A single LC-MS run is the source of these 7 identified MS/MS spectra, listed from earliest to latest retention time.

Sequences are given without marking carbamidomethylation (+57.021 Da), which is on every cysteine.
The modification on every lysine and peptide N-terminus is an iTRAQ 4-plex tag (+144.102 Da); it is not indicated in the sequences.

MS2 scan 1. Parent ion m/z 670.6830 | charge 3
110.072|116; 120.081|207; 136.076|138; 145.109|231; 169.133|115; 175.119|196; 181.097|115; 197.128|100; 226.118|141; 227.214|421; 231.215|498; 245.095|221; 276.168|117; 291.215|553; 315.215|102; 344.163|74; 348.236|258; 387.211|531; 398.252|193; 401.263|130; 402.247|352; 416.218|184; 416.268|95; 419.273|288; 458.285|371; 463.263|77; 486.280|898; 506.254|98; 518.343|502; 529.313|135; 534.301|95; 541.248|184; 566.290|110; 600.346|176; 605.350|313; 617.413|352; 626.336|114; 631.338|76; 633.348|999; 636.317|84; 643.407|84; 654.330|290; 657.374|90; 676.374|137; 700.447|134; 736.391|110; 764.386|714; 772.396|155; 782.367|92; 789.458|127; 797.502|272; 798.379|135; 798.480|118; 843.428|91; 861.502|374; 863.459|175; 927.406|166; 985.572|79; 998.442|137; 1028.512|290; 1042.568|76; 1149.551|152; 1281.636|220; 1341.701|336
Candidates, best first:
  AGNVFMVGNDPM(ox)VVQK 0.99
PTMs: oxidation on M12
Chemical formula: C82[13C]6H144N22[15N]2O25S2
Residues whose order the peaks leave open: A1-N3, G8-D10, P11-M12
Marked peaks:
110.072|116 (?); 120.081|207 (imm(F)); 136.076|138 (?); 145.109|231 (cleaved tag); 169.133|115 (?); 175.119|196 (?); 181.097|115 (?); 197.128|100 (?); 226.118|141 (?); 227.214|421 (?); 231.215|498 (?); 245.095|221 (int PM(ox)); 276.168|117 (?); 291.215|553 (y1); 315.215|102 (?); 344.163|74 (int PM(ox)V); 348.236|258 (?); 387.211|531 (b3); 398.252|193 (?); 401.263|130 (y2-H2O); 402.247|352 (y2-NH3); 416.218|184 (?); 416.268|95 (?); 419.273|288 (y2); 458.285|371 (a4); 463.263|77 (?); 486.280|898 (b4); 506.254|98 (?); 518.343|502 (y3); 529.313|135 (?); 534.301|95 (?); 541.248|184 (?); 566.290|110 (?); 600.346|176 (?); 605.350|313 (a5); 617.413|352 (y4); 626.336|114 (?); 631.338|76 (?); 633.348|999 (b5); 636.317|84 (?); 643.407|84 (?); 654.330|290 (?); 657.374|90 (?); 676.374|137 (?); 700.447|134 (y5-CH4SO); 736.391|110 (a6); 764.386|714 (b6); 772.396|155 (?); 782.367|92 (?); 789.458|127 (?); 797.502|272 (y6-CH4SO); 798.379|135 (?); 798.480|118 (?); 843.428|91 (?); 861.502|374 (y6); 863.459|175 (b7); 927.406|166 (?); 985.572|79 (?); 998.442|137 (?); 1028.512|290 (?); 1042.568|76 (?); 1149.551|152 (b10); 1281.636|220 (?); 1341.701|336 (?)

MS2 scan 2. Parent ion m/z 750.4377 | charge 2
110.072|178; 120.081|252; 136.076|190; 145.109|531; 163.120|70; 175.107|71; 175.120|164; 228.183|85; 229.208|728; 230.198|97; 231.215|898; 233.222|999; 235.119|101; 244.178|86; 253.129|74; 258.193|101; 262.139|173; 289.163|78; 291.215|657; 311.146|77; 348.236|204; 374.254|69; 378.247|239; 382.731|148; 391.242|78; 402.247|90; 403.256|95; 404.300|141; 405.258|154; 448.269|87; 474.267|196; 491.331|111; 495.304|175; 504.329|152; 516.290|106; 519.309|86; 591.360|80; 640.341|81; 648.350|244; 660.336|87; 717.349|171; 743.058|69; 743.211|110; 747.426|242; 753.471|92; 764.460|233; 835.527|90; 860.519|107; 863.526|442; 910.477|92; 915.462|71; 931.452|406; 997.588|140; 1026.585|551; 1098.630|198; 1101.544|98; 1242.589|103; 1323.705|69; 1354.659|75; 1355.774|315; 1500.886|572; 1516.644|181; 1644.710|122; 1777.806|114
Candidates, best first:
  GSINEAQALALIR 0.90
PTMs: only the fixed ones
Chemical formula: C62[13C]3H114N19[15N]O20
Residues whose order the peaks leave open: G1-S2, E5-A8, L9-I12
Marked peaks:
110.072|178 (?); 120.081|252 (?); 136.076|190 (?); 145.109|531 (cleaved tag); 163.120|70 (?); 175.107|71 (?); 175.120|164 (y1); 228.183|85 (?); 229.208|728 (?); 230.198|97 (?); 231.215|898 (?); 233.222|999 (?); 235.119|101 (?); 244.178|86 (?); 253.129|74 (?); 258.193|101 (?); 262.139|173 (?); 289.163|78 (b2); 291.215|657 (?); 311.146|77 (?); 348.236|204 (?); 374.254|69 (a3); 378.247|239 (?); 382.731|148 (?); 391.242|78 (?); 402.247|90 (b3); 403.256|95 (?); 404.300|141 (?); 405.258|154 (?); 448.269|87 (?); 474.267|196 (?); 491.331|111 (?); 495.304|175 (?); 504.329|152 (?); 516.290|106 (b4); 519.309|86 (?); 591.360|80 (?); 640.341|81 (?); 648.350|244 (?); 660.336|87 (?); 717.349|171 (?); 743.058|69 (?); 743.211|110 (?); 747.426|242 (?); 753.471|92 (?); 764.460|233 (?); 835.527|90 (?); 860.519|107 (?); 863.526|442 (?); 910.477|92 (?); 915.462|71 (b8); 931.452|406 (?); 997.588|140 (?); 1026.585|551 (?); 1098.630|198 (y10); 1101.544|98 (?); 1242.589|103 (?); 1323.705|69 (?); 1354.659|75 (?); 1355.774|315 (?); 1500.886|572 (?); 1516.644|181 (?); 1644.710|122 (?); 1777.806|114 (?)

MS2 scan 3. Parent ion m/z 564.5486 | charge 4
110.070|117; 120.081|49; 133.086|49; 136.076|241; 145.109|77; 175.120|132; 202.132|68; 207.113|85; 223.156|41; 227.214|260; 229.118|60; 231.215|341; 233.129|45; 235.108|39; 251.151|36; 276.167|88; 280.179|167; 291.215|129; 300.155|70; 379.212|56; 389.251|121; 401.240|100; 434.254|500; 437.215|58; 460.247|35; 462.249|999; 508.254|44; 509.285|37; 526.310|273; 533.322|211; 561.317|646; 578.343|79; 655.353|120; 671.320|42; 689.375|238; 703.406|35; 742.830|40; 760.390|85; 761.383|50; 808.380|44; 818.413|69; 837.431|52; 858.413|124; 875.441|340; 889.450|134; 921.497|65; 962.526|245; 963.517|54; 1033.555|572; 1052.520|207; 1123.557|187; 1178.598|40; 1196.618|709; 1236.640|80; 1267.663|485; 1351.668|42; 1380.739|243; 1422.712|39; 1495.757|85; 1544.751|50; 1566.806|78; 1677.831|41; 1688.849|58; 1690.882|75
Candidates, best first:
  MENHLAGLWIAGEVSNLTR 0.90
PTMs: only the fixed ones
Chemical formula: C96[13C]3H159N28[15N]O29S
Residues whose order the peaks leave open: M1-W9, G12-E13, V14-N16
Marked peaks:
110.070|117 (imm(H)); 120.081|49 (?); 133.086|49 (?); 136.076|241 (?); 145.109|77 (cleaved tag); 175.120|132 (y1); 202.132|68 (?); 207.113|85 (?); 223.156|41 (?); 227.214|260 (?); 229.118|60 (?); 231.215|341 (?); 233.129|45 (?); 235.108|39 (?); 251.151|36 (?); 276.167|88 (y2); 280.179|167 (?); 291.215|129 (?); 300.155|70 (?); 379.212|56 (?); 389.251|121 (y3); 401.240|100 (?); 434.254|500 (?); 437.215|58 (?); 460.247|35 (?); 462.249|999 (?); 508.254|44 (?); 509.285|37 (?); 526.310|273 (?); 533.322|211 (?); 561.317|646 (?); 578.343|79 (?); 655.353|120 (b10++); 671.320|42 (?); 689.375|238 (?); 703.406|35 (?); 742.830|40 (?); 760.390|85 (?); 761.383|50 (?); 808.380|44 (?); 818.413|69 (?); 837.431|52 (?); 858.413|124 (?); 875.441|340 (y8); 889.450|134 (?); 921.497|65 (?); 962.526|245 (?); 963.517|54 (?); 1033.555|572 (?); 1052.520|207 (?); 1123.557|187 (?); 1178.598|40 (b9-H2O); 1196.618|709 (b9); 1236.640|80 (?); 1267.663|485 (?); 1351.668|42 (?); 1380.739|243 (b11); 1422.712|39 (?); 1495.757|85 (?); 1544.751|50 (?); 1566.806|78 (b13); 1677.831|41 (?); 1688.849|58 (?); 1690.882|75 (?)

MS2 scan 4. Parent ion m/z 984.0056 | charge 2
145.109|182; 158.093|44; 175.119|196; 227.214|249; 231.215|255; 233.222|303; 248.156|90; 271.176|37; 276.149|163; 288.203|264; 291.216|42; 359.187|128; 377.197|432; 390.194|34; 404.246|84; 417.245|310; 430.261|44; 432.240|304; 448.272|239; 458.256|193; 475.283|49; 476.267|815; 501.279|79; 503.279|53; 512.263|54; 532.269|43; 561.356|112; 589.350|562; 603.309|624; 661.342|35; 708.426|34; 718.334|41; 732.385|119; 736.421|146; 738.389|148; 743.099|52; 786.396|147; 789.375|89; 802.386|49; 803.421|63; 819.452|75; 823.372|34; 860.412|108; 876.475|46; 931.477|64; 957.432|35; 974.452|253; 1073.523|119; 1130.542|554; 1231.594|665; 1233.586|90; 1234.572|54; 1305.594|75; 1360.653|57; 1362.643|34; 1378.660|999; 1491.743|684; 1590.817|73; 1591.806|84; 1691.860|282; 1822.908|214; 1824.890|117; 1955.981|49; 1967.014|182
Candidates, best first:
  MTVLFTGVNAADADEIR 0.99
PTMs: only the fixed ones
Chemical formula: C82[13C]3H139N22[15N]O28S
Residues whose order the peaks leave open: none
Marked peaks:
145.109|182 (cleaved tag); 158.093|44 (y1-NH3); 175.119|196 (y1); 227.214|249 (?); 231.215|255 (?); 233.222|303 (?); 248.156|90 (a1); 271.176|37 (y2-NH3); 276.149|163 (b1); 288.203|264 (y2); 291.216|42 (?); 359.187|128 (b2-H2O); 377.197|432 (b2); 390.194|34 (?); 404.246|84 (?); 417.245|310 (y3); 430.261|44 (?); 432.240|304 (?); 448.272|239 (a3); 458.256|193 (b3-H2O); 475.283|49 (?); 476.267|815 (b3); 501.279|79 (?); 503.279|53 (?); 512.263|54 (?); 532.269|43 (y4); 561.356|112 (a4); 589.350|562 (b4); 603.309|624 (y5); 661.342|35 (?); 708.426|34 (a5); 718.334|41 (y6); 732.385|119 (?); 736.421|146 (b5); 738.389|148 (?); 743.099|52 (?); 786.396|147 (?); 789.375|89 (y7); 802.386|49 (?); 803.421|63 (?); 819.452|75 (b6-H2O); 823.372|34 (?); 860.412|108 (y8); 876.475|46 (b7-H2O); 931.477|64 (?); 957.432|35 (y9-NH3); 974.452|253 (y9); 1073.523|119 (y10); 1130.542|554 (y11); 1231.594|665 (y12); 1233.586|90 (?); 1234.572|54 (?); 1305.594|75 (?); 1360.653|57 (y13-H2O); 1362.643|34 (?); 1378.660|999 (y13); 1491.743|684 (y14); 1590.817|73 (y15); 1591.806|84 (y15 isotope); 1691.860|282 (y16); 1822.908|214 (?); 1824.890|117 (?); 1955.981|49 (?); 1967.014|182 (precursor)

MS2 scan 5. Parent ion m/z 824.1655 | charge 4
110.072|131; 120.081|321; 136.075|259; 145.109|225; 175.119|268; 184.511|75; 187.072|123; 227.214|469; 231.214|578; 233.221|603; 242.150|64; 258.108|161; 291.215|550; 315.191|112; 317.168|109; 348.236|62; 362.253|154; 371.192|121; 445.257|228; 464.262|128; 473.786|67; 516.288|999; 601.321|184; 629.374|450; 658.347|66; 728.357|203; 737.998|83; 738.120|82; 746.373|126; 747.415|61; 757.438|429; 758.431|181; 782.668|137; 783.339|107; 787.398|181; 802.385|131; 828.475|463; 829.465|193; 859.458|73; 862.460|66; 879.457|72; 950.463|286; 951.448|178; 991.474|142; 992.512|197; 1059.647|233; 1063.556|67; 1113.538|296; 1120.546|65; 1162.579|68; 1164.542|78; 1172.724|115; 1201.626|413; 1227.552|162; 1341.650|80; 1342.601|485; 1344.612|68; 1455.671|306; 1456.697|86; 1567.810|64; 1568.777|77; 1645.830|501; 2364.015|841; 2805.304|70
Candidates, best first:
  NSVALQAVENGEIDAALINNYYWHAFAR 0.90
PTMs: only the fixed ones
Chemical formula: C146[13C]3H221N40[15N]O44
Residues whose order the peaks leave open: N1-V3, V8-A16, L17-N19, A25-A27
Marked peaks:
110.072|131 (imm(H)); 120.081|321 (imm(F)); 136.075|259 (imm(Y)); 145.109|225 (cleaved tag); 175.119|268 (y1); 184.511|75 (?); 187.072|123 (?); 227.214|469 (?); 231.214|578 (?); 233.221|603 (?); 242.150|64 (?); 258.108|161 (int DAA); 291.215|550 (?); 315.191|112 (?); 317.168|109 (?); 348.236|62 (?); 362.253|154 (?); 371.192|121 (int IDAA); 445.257|228 (b3); 464.262|128 (y4); 473.786|67 (?); 516.288|999 (b4); 601.321|184 (y5); 629.374|450 (b5); 658.347|66 (?); 728.357|203 (?); 737.998|83 (?); 738.120|82 (?); 746.373|126 (?); 747.415|61 (?); 757.438|429 (b6); 758.431|181 (?); 782.668|137 (?); 783.339|107 (?); 787.398|181 (y6); 802.385|131 (?); 828.475|463 (b7); 829.465|193 (?); 859.458|73 (?); 862.460|66 (?); 879.457|72 (?); 950.463|286 (y7); 951.448|178 (?); 991.474|142 (?); 992.512|197 (?); 1059.647|233 (?); 1063.556|67 (?); 1113.538|296 (y8); 1120.546|65 (?); 1162.579|68 (?); 1164.542|78 (?); 1172.724|115 (?); 1201.626|413 (?); 1227.552|162 (y9); 1341.650|80 (?); 1342.601|485 (?); 1344.612|68 (?); 1455.671|306 (?); 1456.697|86 (?); 1567.810|64 (y12); 1568.777|77 (?); 1645.830|501 (?); 2364.015|841 (?); 2805.304|70 (?)

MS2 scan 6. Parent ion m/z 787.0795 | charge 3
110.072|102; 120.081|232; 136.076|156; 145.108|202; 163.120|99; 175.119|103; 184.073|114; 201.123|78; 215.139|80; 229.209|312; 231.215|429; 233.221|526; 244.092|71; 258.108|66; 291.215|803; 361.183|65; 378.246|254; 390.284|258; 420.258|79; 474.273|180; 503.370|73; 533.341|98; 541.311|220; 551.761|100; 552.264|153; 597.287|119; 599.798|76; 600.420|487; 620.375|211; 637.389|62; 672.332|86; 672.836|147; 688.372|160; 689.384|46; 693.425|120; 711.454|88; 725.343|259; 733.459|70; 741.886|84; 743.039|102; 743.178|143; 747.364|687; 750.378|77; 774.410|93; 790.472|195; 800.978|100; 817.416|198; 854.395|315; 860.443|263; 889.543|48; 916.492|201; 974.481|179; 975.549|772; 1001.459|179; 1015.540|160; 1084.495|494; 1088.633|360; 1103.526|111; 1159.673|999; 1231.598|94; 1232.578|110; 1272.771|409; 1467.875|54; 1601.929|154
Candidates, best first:
  SELTGDINEQLVVEFYSK 0.99
PTMs: only the fixed ones
Chemical formula: C100[13C]6H167N23[15N]2O35
Residues whose order the peaks leave open: S1-E2, T4-D6
Marked peaks:
110.072|102 (?); 120.081|232 (imm(F)); 136.076|156 (imm(Y)); 145.108|202 (cleaved tag); 163.120|99 (?); 175.119|103 (?); 184.073|114 (?); 201.123|78 (?); 215.139|80 (?); 229.209|312 (?); 231.215|429 (?); 233.221|526 (?); 244.092|71 (?); 258.108|66 (?); 291.215|803 (y1); 361.183|65 (b2); 378.246|254 (y2); 390.284|258 (?); 420.258|79 (?); 474.273|180 (b3); 503.370|73 (?); 533.341|98 (?); 541.311|220 (y3); 551.761|100 (?); 552.264|153 (?); 597.287|119 (?); 599.798|76 (?); 600.420|487 (?); 620.375|211 (?); 637.389|62 (?); 672.332|86 (?); 672.836|147 (?); 688.372|160 (y4); 689.384|46 (?); 693.425|120 (?); 711.454|88 (?); 725.343|259 (?); 733.459|70 (?); 741.886|84 (y11-NH3++); 743.039|102 (?); 743.178|143 (?); 747.364|687 (b6); 750.378|77 (?); 774.410|93 (?); 790.472|195 (?); 800.978|100 (?); 817.416|198 (y5); 854.395|315 (?); 860.443|263 (b7); 889.543|48 (?); 916.492|201 (y6); 974.481|179 (b8); 975.549|772 (?); 1001.459|179 (?); 1015.540|160 (y7); 1084.495|494 (?); 1088.633|360 (?); 1103.526|111 (b9); 1159.673|999 (?); 1231.598|94 (b10); 1232.578|110 (?); 1272.771|409 (?); 1467.875|54 (?); 1601.929|154 (?)
Further peaks fit a co-eluting peptide: KAMLQDIAILTGGVVISEEVGLSLEK (4+), giving y2 420.258, y3 533.341, y4 620.375, y5 733.459, y6 790.472, y7 889.543, b6 975.549, b7 1088.633, b8 1159.673

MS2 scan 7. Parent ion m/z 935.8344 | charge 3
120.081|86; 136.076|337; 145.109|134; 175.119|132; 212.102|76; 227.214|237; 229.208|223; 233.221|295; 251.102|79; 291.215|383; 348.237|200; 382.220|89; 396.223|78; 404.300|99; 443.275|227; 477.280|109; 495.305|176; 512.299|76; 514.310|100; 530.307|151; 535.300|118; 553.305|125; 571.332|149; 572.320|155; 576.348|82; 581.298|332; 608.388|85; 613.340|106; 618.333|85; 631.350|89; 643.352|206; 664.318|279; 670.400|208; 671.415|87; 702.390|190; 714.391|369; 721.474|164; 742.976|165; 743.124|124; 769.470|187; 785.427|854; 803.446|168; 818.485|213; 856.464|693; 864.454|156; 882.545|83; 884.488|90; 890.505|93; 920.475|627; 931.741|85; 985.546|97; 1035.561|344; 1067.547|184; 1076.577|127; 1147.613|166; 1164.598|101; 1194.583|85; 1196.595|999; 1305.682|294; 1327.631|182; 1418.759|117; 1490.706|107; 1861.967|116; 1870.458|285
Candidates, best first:
  GQTVTATVTAQGQLGTAEEFGNVILR 0.90
PTMs: only the fixed ones
Chemical formula: C118[13C]3H201N34[15N]O41
Residues whose order the peaks leave open: G1-V4, V8-Q13, G15-T16, G21-L25
Marked peaks:
120.081|86 (imm(F)); 136.076|337 (?); 145.109|134 (cleaved tag); 175.119|132 (y1); 212.102|76 (?); 227.214|237 (?); 229.208|223 (?); 233.221|295 (?); 251.102|79 (?); 291.215|383 (?); 348.237|200 (?); 382.220|89 (?); 396.223|78 (?); 404.300|99 (?); 443.275|227 (?); 477.280|109 (?); 495.305|176 (?); 512.299|76 (b4-H2O); 514.310|100 (?); 530.307|151 (b4); 535.300|118 (?); 553.305|125 (?); 571.332|149 (?); 572.320|155 (?); 576.348|82 (?); 581.298|332 (?); 608.388|85 (?); 613.340|106 (b5-H2O); 618.333|85 (?); 631.350|89 (b5); 643.352|206 (?); 664.318|279 (?); 670.400|208 (?); 671.415|87 (y6); 702.390|190 (b6); 714.391|369 (?); 721.474|164 (?); 742.976|165 (?); 743.124|124 (?); 769.470|187 (?); 785.427|854 (b7-H2O); 803.446|168 (b7); 818.485|213 (y7); 856.464|693 (?); 864.454|156 (?); 882.545|83 (?); 884.488|90 (b8-H2O); 890.505|93 (?); 920.475|627 (?); 931.741|85 (?); 985.546|97 (b9-H2O); 1035.561|344 (?); 1067.547|184 (?); 1076.577|127 (y9); 1147.613|166 (y10); 1164.598|101 (?); 1194.583|85 (?); 1196.595|999 (?); 1305.682|294 (y12); 1327.631|182 (?); 1418.759|117 (y13); 1490.706|107 (?); 1861.967|116 (?); 1870.458|285 (?)

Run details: Sample from Neisseria gonorrhoeae. Cells grown 20 h on GC agar, lysed in urea/SDS with sonication, reduced, alkylated, acetone-precipitated, trypsin-digested, iTRAQ 4plex labelled and pooled; high-pH RP fractionation into 12 fractions; nano-LC C18 on Q Exactive. Experimental condition: material: cells; medium: GC agar; time: 20 h growth; extract: whole-cell lysate, tryptic peptides; itraq channels: reference strain ATCC 49226 (114) and three cephalosporin-resistant clinical isolates (115, 116, 117). Enzyme used for proteolysis: trypsin. Acquisition was done on Q Exactive.